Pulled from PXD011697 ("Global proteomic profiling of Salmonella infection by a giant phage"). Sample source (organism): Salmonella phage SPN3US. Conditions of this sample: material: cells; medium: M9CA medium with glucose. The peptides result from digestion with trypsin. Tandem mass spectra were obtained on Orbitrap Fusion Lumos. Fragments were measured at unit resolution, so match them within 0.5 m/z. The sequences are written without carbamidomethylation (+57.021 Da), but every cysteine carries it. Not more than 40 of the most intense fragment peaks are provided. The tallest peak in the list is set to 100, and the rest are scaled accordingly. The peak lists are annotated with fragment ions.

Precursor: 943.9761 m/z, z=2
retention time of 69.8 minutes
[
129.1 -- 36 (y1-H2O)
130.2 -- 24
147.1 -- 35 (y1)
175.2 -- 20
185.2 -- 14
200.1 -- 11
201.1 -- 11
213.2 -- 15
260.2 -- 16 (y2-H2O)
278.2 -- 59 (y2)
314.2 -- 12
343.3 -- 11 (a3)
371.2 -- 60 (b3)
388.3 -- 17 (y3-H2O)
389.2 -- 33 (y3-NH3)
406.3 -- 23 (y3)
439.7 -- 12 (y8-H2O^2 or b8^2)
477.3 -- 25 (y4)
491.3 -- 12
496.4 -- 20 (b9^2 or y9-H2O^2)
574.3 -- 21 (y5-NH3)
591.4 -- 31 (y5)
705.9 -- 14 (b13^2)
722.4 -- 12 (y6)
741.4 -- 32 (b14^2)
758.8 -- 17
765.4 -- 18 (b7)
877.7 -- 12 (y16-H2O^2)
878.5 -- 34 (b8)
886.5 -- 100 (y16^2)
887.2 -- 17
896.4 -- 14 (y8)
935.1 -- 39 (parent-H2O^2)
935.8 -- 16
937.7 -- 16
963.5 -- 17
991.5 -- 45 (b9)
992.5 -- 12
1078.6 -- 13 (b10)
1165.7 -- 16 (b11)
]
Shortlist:
1. DVRPPAELISSMNAQMK 99%
Mods: none | Formula: C79H135N23O26S2 | Monoisotopic mass: 1885.9390 Da | Error: -0.7 ppm | Share of listed intensity explained: 78% | Backbone bonds with an ion: 12 of 16 | Measured neutral mass: 1885.938 Da | Residues the ladder does not order: V2-R3, P4-E7